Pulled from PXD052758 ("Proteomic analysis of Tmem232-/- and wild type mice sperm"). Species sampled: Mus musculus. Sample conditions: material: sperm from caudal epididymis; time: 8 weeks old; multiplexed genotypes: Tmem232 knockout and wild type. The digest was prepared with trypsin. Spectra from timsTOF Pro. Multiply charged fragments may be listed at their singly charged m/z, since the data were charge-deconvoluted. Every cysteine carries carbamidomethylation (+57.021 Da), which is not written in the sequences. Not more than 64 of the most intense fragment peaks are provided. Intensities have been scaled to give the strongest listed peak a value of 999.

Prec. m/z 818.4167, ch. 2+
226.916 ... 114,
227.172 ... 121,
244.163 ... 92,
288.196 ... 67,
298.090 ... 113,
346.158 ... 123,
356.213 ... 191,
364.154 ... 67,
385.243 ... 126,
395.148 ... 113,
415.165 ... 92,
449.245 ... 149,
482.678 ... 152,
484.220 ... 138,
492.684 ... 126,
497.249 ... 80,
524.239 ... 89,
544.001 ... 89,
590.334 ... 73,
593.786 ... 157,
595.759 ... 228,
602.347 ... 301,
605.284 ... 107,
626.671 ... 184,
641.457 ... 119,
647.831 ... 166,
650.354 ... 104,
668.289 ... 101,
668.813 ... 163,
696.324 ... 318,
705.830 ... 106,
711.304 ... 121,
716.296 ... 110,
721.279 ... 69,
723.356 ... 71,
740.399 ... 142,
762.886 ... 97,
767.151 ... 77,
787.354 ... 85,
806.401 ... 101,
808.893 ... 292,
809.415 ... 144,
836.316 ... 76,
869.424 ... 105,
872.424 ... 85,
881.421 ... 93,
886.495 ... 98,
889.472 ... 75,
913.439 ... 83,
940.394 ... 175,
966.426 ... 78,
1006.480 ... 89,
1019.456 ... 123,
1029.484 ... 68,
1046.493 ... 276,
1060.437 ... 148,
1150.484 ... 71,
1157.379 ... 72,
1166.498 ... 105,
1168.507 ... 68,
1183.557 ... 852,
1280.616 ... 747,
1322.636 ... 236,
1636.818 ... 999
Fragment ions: 1183.557 = y10, 1280.616 = y11, 696.324 = y12-H2O 2+, 602.347 = y6, 1046.493 = y9, 595.759 = b10-H2O 2+, 356.213 = b3, 809.415 = p-H2O 2+, 227.172 = b2, 395.148 = int. PHC, 886.495 = y8, 244.163 = y2, 590.334 = b5, 1029.484 = y9-NH3
Candidate: LLEPHCFHSSLAPK, 99%
Chemical formula: C74H114N20O20S; Precursor mass error: -3.1 ppm; Bond coverage: 7 of 13; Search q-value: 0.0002; Precursor neutral mass: 1634.819 Da